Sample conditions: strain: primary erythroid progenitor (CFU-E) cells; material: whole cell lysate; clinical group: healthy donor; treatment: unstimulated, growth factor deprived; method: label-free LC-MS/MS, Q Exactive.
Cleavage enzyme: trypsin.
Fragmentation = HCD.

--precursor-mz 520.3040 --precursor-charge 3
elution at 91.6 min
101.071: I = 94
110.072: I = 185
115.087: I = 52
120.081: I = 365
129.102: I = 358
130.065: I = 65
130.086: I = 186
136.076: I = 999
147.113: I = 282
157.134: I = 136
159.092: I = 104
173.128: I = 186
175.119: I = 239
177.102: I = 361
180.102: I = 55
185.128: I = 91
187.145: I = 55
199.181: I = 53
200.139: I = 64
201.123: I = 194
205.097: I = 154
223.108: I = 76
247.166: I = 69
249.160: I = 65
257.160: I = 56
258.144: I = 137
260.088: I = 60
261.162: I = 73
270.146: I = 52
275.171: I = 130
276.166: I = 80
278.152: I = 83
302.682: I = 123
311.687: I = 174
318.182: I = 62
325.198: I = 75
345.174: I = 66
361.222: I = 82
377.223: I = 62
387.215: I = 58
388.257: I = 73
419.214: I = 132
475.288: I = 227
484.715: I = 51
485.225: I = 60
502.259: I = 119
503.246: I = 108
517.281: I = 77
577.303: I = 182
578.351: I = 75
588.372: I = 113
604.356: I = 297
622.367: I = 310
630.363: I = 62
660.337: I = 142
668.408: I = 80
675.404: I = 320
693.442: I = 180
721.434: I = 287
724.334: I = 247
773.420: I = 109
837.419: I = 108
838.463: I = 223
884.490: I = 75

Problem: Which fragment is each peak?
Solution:
147.113,y_1 +K
275.171,y_2 +Q
388.257,y_3 +L
475.288,y_4 +S
588.372,y_5 +I
675.404,y_6 +S
838.463,y_7 +Y
325.198,b_3 +PAR
261.162,b_5^2+ +PV
622.367,b_6 +T
311.687,b_6^2+
721.434,b_7 +V
361.222,b_7^2+
884.490,b_8 +Y
129.102,y_1-H2O
130.086,y_1-NH3
257.160,y_2-H2O
258.144,y_2-NH3
604.356,b_6-H2O
302.682,b_6-H2O^2+
693.442,a_7
173.128,internal VT-CO
201.123,internal VT
101.071,imm Q
136.076,imm Y

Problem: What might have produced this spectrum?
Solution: PARPVTVYSISLQK
Match probability: 0.99

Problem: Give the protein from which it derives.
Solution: Pseudouridylate synthase TRUB1 (TRUB1, Q8WWH5), residues 224 to 237.

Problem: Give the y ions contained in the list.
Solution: y1, y2, y3, y4, y5, y6 and y7.

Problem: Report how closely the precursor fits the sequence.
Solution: Computed m/z 520.3032, giving +1.5 ppm error.